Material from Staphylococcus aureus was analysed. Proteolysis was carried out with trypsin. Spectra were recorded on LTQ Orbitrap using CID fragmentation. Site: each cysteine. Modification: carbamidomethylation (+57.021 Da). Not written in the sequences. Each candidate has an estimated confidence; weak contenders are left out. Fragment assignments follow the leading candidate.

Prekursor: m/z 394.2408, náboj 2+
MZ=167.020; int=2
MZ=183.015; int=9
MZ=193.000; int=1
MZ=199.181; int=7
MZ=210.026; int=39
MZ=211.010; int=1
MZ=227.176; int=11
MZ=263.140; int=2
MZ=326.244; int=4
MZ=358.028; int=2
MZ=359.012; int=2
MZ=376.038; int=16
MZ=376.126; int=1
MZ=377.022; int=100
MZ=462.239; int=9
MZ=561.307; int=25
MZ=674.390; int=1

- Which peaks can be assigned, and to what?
  * 462.239 = y4
* 561.307 = y5 +V
* 674.390 = y6 +L
* 227.176 = b2 +LL
* 326.244 = b3 +V
* 199.181 = a2

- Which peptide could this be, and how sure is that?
  - LLVPSMK, fairly confident

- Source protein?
  ATP-dependent protease ATPase subunit HslU (hslU, P63796), residues 138 to 144.

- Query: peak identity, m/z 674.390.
  The peak at m/z 674.390 is y6: the last 6 residues (LVPSMK), charge 1+.